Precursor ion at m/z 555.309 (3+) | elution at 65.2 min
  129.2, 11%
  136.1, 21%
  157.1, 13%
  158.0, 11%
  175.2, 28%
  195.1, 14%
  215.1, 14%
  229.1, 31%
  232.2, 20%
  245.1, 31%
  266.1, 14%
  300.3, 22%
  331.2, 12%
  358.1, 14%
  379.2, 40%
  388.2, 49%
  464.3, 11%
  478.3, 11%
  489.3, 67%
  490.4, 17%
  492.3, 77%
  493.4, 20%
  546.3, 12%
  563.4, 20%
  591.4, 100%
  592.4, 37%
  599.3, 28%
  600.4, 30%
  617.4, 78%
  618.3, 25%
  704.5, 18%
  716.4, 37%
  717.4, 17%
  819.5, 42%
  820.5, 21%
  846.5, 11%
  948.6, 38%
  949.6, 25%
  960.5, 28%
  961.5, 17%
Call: HGALLVLDEVQTGVGR
Certainty: 99%
Elemental formula: C72H122N22O23
Theoretical neutral mass: 1662.9053 Da
Matched intensity: 87%
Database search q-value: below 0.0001
Stretches of unproven order: H1-G2
Annotated peaks: 591.4 b6 | 617.4 y6 | 492.3 b5 | 489.3 y5 | 388.2 y4 | 819.5 b8 | 379.2 b4 | 948.6 b9 | 716.4 y7 | 592.4 b6 M+1 | 245.1 y5^2 | 600.4 y6-NH3 | 599.3 y6-H2O | 175.2 y1 | 960.5 y9 | 618.3 y6 M+1 | 949.6 b9 M+1 | 820.5 b8 M+1 | 563.4 a6 | 232.2 y2 | 493.4 b5 M+1 | 704.5 b7 | 490.4 y5 M+1 | 717.4 y7 M+1 | 961.5 y9 M+1 | 195.1 b2 | 266.1 b3 | 215.1 y2-NH3 | 157.1 y1-H2O | 331.2 y3 | 464.3 a5

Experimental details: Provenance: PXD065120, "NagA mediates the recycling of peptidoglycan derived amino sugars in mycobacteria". The sample was sourced from Mycolicibacterium smegmatis. Conditions of this sample: material: whole cells; medium: Middlebrook 7H9; time: mid-exponential phase (OD600 0.8); genotype: wild type. Cleavage enzyme: trypsin. The experiment used Orbitrap Fusion as its mass spectrometer. Fragment m/z values are accurate only to about 0.5.